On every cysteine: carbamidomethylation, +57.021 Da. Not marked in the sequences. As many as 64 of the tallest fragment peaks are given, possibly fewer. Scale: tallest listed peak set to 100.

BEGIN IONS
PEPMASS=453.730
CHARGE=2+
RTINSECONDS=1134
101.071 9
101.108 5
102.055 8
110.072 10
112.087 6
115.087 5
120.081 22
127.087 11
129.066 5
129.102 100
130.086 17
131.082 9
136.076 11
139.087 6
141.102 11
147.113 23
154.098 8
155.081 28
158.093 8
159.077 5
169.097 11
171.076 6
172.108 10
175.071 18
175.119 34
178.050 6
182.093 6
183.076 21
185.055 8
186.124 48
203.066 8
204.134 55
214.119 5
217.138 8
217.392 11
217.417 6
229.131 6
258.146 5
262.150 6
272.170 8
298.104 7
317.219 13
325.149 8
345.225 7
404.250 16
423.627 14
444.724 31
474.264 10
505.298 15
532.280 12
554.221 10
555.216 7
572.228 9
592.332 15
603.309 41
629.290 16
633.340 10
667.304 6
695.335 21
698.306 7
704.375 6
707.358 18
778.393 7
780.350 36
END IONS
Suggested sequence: QADSTSIGK
Confidence: almost certain, 99%
PTMs: none
Elemental formula: C36H63N11O16
Calculated monoisotopic mass: 905.4454 Da
Cleavages seen: 8 of 8
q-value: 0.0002
Organism: Homo sapiens
Stretches of unproven order: none
Fragment matches:
101.07	a1
101.11	imm. K
129.10	y1-H2O
130.09	y1-NH3
147.11	y1
172.11	a2
182.09	b2-H2O
183.08	b2-NH3
186.12	y2-H2O
204.13	y2
258.15	int SIG
298.10	b3-NH3
317.22	y3
404.25	y4
444.72	parent-H2O++
505.30	y5
572.23	b6-H2O
592.33	y6
707.36	y7
778.39	y8

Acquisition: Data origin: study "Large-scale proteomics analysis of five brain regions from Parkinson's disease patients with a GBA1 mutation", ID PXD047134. The sample under study is from Homo sapiens. Digested with trypsin. Fragment spectra were generated by HCD and measured on Q Exactive HF.